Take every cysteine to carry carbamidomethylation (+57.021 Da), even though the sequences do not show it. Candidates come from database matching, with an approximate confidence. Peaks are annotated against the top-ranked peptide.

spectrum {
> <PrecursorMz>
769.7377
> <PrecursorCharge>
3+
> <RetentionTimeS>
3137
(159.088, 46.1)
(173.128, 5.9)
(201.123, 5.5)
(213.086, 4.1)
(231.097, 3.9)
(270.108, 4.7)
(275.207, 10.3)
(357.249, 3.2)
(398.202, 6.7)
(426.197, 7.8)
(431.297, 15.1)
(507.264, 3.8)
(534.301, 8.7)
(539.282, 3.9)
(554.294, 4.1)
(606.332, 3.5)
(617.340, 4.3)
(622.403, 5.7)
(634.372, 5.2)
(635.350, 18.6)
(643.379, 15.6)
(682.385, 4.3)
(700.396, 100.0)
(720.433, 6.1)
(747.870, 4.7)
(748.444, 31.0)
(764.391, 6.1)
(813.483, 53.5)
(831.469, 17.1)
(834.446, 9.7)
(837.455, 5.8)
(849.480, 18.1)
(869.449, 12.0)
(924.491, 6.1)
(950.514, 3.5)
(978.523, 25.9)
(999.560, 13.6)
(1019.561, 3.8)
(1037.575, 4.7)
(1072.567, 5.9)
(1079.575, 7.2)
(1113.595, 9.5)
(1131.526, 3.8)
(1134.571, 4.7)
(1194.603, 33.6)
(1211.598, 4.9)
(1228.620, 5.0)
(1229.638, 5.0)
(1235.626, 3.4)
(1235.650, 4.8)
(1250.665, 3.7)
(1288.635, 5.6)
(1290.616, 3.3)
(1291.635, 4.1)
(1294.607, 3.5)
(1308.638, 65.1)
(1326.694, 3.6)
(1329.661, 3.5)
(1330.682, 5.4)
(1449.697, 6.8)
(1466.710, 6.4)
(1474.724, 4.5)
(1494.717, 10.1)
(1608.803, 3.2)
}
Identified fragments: 275.21 y2 +KK, 431.30 y4 +GV, 643.38 y6 +PD, 700.40 y7 +G, 813.48 y8 +I, 999.56 y9 +W, 1113.60 y10 +N, 1228.62 y11 +D, 1329.66 y12 +T, 534.30 b4, 635.35 b5 +T, 849.48 b7 +LT, 978.52 b8 +E, 1079.58 b9 +T, 1194.60 b10 +D, 1308.64 b11 +N, 1494.72 b12 +W, 747.87 b12^2+, 357.25 y3-NH3, 682.39 y7-H2O, 1211.60 y11-NH3, 617.34 b5-H2O, 831.47 b7-H2O, 1290.62 b11-H2O, 213.09 internal PD, 231.10 internal TE, 270.11 internal GPD
Possible sequences:
- RYTLTLTETDNWIGPDGVKK (99%)
Modified residues: none
Formula: C103H163N27O33
Theoretical neutral mass: 2306.1907 Da
Share of listed intensity explained: 64%
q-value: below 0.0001
Protein match: laccase (SMACR_06098, A0A8S8ZT16)
Position in protein: 85-104
Species: Sordaria macrospora
Likely interfering peptide: RGPLVVYSAETDGKDLVQGFR, charge 3, m/z 769.74; its peaks: 507.26 y4, 606.33 y5, 622.40 b6, 834.45 y7, 1019.56 y9

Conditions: The specimen is from Sordaria macrospora. Recorded for this sample: strain: R19027 (wild type); genotype: wild type; genome: PRJNA391581; material: mycelium; time: 7 days; medium: BMM liquid medium; method: trypsin digestion, pH 8. Proteolysis: trypsin.